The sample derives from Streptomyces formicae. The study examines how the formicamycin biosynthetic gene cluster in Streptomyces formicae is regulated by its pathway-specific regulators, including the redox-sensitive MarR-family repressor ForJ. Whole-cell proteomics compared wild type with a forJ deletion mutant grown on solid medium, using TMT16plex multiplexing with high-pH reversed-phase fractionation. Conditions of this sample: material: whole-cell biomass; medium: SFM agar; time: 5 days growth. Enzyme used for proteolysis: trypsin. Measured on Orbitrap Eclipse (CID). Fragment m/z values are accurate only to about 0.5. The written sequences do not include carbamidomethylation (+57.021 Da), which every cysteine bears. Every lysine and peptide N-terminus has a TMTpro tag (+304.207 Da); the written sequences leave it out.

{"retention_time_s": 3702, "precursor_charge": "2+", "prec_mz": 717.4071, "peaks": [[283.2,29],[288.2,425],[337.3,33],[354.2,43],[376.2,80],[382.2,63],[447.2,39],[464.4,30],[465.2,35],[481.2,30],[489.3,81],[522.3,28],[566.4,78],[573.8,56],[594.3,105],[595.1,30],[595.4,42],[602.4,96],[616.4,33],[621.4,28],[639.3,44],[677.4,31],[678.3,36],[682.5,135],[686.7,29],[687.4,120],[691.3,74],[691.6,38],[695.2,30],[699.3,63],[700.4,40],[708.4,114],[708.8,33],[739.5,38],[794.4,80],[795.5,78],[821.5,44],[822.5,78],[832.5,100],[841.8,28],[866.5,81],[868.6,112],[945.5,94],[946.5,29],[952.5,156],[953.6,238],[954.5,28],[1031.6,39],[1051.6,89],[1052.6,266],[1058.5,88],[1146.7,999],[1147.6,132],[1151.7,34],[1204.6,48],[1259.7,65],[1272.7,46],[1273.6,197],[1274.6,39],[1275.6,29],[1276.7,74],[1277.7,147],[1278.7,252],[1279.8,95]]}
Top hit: AIIHEYDLR
Posterior probability: 0.99
Elemental formula: C59[13C]7H105N15[15N]2O18
Theoretical neutral mass: 1432.7999 Da
Explained intensity: 44%
Backbone bonds with an ion: 8 of 8
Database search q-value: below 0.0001
Residues whose order the peaks leave open: none
Fragment annotation:
y(2)	288.2
b(1)	376.2
b(2)	489.3
y(4)	566.4
b(3)	602.4
y(5)-H2O	677.4
y(5)-NH3	678.3
y(5)	695.2
p-H2O²⁺	708.4
b(4)	739.5
y(6)	832.5
b(5)	868.6
y(7)	945.5
y(7)+i	946.5
b(6)	1031.6
y(8)	1058.5
b(7)	1146.7
b(7)+i	1147.6
b(8)	1259.7